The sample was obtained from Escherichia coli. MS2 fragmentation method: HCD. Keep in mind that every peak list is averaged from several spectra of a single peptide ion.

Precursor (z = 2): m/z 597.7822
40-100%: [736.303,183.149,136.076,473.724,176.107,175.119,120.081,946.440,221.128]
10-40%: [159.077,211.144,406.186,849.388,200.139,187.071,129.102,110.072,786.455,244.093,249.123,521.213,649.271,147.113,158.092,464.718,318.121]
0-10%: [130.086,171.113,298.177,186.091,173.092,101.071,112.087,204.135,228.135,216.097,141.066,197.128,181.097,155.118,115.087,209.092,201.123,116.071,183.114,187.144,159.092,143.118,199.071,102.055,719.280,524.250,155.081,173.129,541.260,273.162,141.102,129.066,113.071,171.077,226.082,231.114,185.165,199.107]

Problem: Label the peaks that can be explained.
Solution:
101.071,immonium Q
112.087,immonium R-NH3
120.081,immonium F
158.092,y1-NH3
159.077,int(DA-CO)
171.113,int(TP-CO)
173.129,int(LS-CO)
175.119,y1
181.097,int(TP-H2O)
183.114,int(LS-H2O)
183.149,int(PL-CO)
187.071,int(DA)
199.107,int(TP)
201.123,int(LS)
211.144,int(PL)
216.097,int(SQ)
221.128,a2
231.114,b2-H2O
244.093,int(QD)
249.123,b2
298.177,int(PLS)
318.121,y2-NH3
406.186,y3
464.718,y8-H2O^2+
473.724,y8^2+
521.213,y4
524.250,y9^2+
541.260,int(PLSQD)
649.271,y5
719.280,y6-NH3
736.303,y6
849.388,y7
946.440,y8

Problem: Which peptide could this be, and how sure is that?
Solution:
- FTPLSQDAC[Carbamidomethyl]R, probability 0.99